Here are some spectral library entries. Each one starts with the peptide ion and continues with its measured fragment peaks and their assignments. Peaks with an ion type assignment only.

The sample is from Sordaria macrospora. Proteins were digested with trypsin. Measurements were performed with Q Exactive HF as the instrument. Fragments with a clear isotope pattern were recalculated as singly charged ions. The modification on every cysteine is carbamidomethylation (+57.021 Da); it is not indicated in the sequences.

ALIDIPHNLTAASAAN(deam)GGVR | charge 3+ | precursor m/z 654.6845
157.134	69	a(2)
175.120	13	y(1)
185.129	51	b(2)
201.124	8	int. ID-CO
207.125	8	int. PH-CO
215.140	14	int. LT
229.119	13	int. ID
235.120	33	int. PH
298.214	12	b(3)
342.202	9	int. LID
349.164	12	int. PHN
388.231	100	y(4)
413.240	22	b(4)
462.244	17	int. IPHN
503.258	73	y(5)
563.292	10	int. PHNLT
574.296	85	y(6)
645.332	43	y(7)
670.333	14	y(14)²⁺
732.365	68	y(8)
775.406	14	y(16)²⁺
803.407	41	y(9)
874.442	44	y(10)
1088.583	29	y(12)
1159.643	8	b(11)
1202.612	25	y(13)
1339.664	9	y(14)
1418.713	16	y(15)-H2O
1436.724	63	y(15)
1664.838	10	y(17)
1777.926	16	y(18)
Confidence in the match: 0.99

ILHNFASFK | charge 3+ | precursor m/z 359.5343
84.082	20	imm K-NH3
86.097	100	imm L/I
110.072	22	imm H
120.081	57	imm F
129.103	24	y(1)-H2O
130.087	15	y(1)-NH3
147.113	34	y(1)
199.180	4	a(2)
223.156	6	int. LH-CO
251.151	21	int. LH
252.109	7	int. HN
294.182	17	y(2)
364.236	5	b(3)
365.193	5	int. LHN
381.214	13	y(3)
452.251	7	y(4)
460.271	4	b(4)-H2O
599.319	4	y(5)
713.363	18	y(6)
850.423	30	y(7)
963.509	8	y(8)
Confidence in the match: 0.99